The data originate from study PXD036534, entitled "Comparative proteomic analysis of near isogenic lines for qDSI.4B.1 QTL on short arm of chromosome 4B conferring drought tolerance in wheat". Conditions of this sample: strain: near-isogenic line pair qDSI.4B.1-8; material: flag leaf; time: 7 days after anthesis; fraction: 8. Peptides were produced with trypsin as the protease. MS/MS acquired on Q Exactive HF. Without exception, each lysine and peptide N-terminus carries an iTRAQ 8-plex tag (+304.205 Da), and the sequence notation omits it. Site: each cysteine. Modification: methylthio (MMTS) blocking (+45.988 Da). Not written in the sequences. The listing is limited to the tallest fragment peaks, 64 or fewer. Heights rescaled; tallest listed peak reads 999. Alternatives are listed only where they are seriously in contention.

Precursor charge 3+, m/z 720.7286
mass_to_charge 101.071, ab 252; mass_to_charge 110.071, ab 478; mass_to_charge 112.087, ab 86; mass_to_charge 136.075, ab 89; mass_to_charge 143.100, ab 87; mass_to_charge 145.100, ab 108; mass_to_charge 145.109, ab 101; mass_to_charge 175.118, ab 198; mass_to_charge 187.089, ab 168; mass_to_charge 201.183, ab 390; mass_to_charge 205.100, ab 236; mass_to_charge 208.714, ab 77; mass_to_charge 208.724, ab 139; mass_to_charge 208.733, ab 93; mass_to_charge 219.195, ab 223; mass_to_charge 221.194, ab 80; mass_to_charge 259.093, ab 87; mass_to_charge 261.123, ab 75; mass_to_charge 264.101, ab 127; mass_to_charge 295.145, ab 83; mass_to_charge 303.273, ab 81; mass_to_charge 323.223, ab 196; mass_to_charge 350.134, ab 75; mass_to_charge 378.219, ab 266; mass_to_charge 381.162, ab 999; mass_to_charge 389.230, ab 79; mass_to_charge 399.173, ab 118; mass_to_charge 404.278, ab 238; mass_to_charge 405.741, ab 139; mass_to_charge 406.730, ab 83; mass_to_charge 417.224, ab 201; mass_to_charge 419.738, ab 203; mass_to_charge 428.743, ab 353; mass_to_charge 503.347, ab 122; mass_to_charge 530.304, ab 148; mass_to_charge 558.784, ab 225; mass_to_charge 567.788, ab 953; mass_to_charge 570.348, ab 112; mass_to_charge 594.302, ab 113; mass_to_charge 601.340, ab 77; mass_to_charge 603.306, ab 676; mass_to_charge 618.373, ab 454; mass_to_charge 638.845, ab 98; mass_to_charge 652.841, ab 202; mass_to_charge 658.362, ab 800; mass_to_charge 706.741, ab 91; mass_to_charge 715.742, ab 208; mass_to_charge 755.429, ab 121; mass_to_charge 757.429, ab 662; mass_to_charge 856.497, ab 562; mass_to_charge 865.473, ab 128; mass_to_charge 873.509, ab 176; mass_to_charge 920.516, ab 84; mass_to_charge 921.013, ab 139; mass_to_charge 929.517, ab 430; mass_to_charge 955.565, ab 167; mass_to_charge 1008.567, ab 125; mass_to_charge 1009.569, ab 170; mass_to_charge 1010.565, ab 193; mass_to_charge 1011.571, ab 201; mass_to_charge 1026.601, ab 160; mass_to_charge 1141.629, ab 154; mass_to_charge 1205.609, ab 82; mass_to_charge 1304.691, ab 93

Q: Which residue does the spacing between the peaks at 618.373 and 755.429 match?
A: The residue mass of histidine (H) is 137.059, which matches the gap of 137.056.

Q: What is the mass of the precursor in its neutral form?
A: Neutral mass = 3 × (m/z − 1.00728) = 2159.164 Da.

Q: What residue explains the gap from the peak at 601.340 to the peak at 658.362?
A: Gap of 57.022 observed, consistent with residue mass 57.021 for glycine (G).

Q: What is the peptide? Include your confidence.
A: VVDHTYDAVVVGAGGAGLR
Confidence: 0.99

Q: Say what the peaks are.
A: immonium H (110.071), immonium R-NH3 (112.087), immonium Y (136.075), y1 (175.118), int YDA (350.134), b4²⁺ (378.219), b1 (404.278), b5-H2O²⁺ (419.738), b5²⁺ (428.743), b2 (503.347), y6 (530.304), b7-H2O²⁺ (558.784), b7²⁺ (567.788), b8-H2O²⁺ (594.302), y7 (601.340), b8²⁺ (603.306), b3 (618.373), b9²⁺ (652.841), y8 (658.362), b4 (755.429), y9 (757.429), y11 (955.565), y12-NH3 (1009.569), y12-NH3+i (1010.565), y12-NH3+2i (1011.571), y12 (1026.601), y13 (1141.629), b8 (1205.609)

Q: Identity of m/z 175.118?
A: m/z 175.118 is identified as y1, representing the last residue (R), charge 1+.

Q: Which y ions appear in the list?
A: y1, y6, y7, y8, y9, y11, y12 and y13.

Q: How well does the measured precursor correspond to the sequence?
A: Compared with the calculated m/z (720.7287), the error amounts to -0.1 ppm.